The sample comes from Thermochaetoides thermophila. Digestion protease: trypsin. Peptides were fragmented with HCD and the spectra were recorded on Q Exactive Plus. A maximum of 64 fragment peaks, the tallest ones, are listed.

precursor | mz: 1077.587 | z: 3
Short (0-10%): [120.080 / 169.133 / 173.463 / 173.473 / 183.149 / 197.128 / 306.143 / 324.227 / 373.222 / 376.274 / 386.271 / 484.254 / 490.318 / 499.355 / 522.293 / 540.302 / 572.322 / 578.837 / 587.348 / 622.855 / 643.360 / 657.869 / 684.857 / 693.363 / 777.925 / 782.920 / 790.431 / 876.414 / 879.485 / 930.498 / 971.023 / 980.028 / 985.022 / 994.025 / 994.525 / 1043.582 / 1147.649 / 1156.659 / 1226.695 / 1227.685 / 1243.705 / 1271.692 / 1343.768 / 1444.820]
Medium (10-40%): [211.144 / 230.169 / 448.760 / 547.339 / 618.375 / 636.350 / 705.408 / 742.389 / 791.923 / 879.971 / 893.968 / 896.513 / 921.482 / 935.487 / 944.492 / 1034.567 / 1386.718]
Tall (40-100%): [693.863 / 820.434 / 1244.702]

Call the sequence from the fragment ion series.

A neutral mass of 3229.739 Da follows from the precursor at m/z 1077.587 with charge 3+.

With water plus a proton (19.018) as the starting point, the y ladder from the C-terminus reads:
y1 376.274: +357.256 = K(+229.16)
y2 490.318: +114.044 = N
y3 547.339: +57.021 = G
y4 618.375: +71.036 = A
y5 705.408: +87.033 = S
y6 820.434: +115.026 = D
y7 921.482: +101.048 = T
y8 1034.567: +113.085 = L/I
y9 1147.649: +113.082 = L/I
y10 1244.702: +97.053 = P
y11 1343.768: +99.066 = V
y12 1444.820: +101.052 = T
Subtract the last y ion from the whole peptide (MH+): 1785.93 = a gap that this step does not resolve

b series, reading in from the N-terminus, initial value a proton (1.007):
b1 386.271: +385.264 = R with the terminal +229.16
b2 499.355: +113.084 = L/I
b ion 896.513: +397.158 = a gap that this step does not resolve
b ion 1043.582: +147.069 = F
b ion 1156.659: +113.077 = L/I
b ion 1271.692: +115.033 = D
b ion 1386.718: +115.026 = D

Between the cleavages of b 1386.718 and y 1444.820, by the precursor mass: 400.22 = a gap that this step does not resolve

Reading, N- to C-terminus: [TMT6plex]-RL(397.158 Da)FLDD(400.22 Da)TVPLLTDSAGNK[TMT6plex] (unresolved stretches are given as masses). Leu and Ile weigh the same, so both are written L.

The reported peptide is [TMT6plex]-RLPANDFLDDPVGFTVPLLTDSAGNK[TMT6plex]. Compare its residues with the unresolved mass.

- PAND: calculated 397.160, observed 397.158
- PVGF: calculated 400.211, observed 400.22
Peptide mass: 3229.739 Da (calculated).

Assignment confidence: very strong
Ion assignments:
F immonium 120.080
internal-PV-CO 169.133
internal-LP-CO 183.149
internal-PV 197.128
internal-LP 211.144
whole tag 230.169
internal-GFT 306.143
internal-PLL 324.227
y1 376.274
b1 386.271
b6++ 448.760
y2 490.318
b2 499.355
b7++ 522.293
internal-PLLTD 540.302
y3 547.339
b8++ 578.837
y4 618.375
y10++ 622.855
b9++ 636.350
b10-H2O++ 684.857
b10++ 693.863
y5 705.408
b11++ 742.389
b12-H2O++ 782.920
b12++ 791.923
y6 820.434
b6-NH3 879.485
b14++ 893.968
b6 896.513
y7 921.482
b15-H2O++ 935.487
b15++ 944.492
b16-H2O++ 985.022
b16++ 994.025
b16++ isotope 994.525
y8 1034.567
b7 1043.582
y9 1147.649
b8 1156.659
y10-H2O 1226.695
y10-NH3 1227.685
a9 1243.705
y10 1244.702
b9 1271.692
y11 1343.768
b10 1386.718
y12 1444.820